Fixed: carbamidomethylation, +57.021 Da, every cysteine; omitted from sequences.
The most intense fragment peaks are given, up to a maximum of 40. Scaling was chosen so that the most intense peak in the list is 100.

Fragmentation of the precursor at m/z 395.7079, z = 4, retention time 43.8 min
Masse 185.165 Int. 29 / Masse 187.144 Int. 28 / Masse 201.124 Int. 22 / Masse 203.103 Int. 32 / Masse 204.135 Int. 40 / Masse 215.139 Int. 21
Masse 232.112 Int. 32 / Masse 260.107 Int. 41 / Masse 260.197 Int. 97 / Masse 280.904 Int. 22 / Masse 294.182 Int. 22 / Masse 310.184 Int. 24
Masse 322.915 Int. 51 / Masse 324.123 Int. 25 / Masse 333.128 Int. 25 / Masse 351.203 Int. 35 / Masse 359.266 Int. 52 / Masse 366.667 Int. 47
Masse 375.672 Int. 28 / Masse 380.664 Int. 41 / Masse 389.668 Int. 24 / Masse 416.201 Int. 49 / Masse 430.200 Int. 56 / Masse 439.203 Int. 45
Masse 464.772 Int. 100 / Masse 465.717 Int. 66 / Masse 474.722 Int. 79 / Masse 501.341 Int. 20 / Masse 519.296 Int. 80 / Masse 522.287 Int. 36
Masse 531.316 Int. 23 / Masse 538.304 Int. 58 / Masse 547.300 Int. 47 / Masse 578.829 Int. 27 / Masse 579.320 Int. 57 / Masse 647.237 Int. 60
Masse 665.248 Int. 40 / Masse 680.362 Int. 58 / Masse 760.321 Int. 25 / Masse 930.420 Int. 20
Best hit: EM(ox)GGHHIVALCVLK
Estimated probability: 98%
Modified residues: oxidation on M2
Elemental formula: C68H114N20O19S2
Bond coverage: 7 of 13
From protein: Hypoxanthine-guanine phosphoribosyltransferase (HPRT1, P00492)
Protein positions: 56-69
Species: Homo sapiens
Observed mass: 1578.802 Da
Peak labels:
mz,ion
232.112,internal CV-CO
260.107,internal CV
260.197,y2
324.123,b6-H2O(2+)
333.128,b6(2+)
359.266,y3
380.664,b7-H2O(2+)
389.668,b7(2+)
430.200,b8-H2O(2+)
439.203,b8(2+)
465.717,b9-H2O(2+)
474.722,b9(2+)
519.296,y4
647.237,b6-H2O
665.248,b6
760.321,b7-H2O
930.420,b9-H2O

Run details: Sample source (organism): Homo sapiens. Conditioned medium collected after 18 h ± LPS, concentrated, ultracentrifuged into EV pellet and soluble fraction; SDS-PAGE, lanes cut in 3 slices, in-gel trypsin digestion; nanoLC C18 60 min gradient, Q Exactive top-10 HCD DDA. The sample: health: colorectal cancer. Peptides were generated by digestion with trypsin. Acquired on Q Exactive with HCD.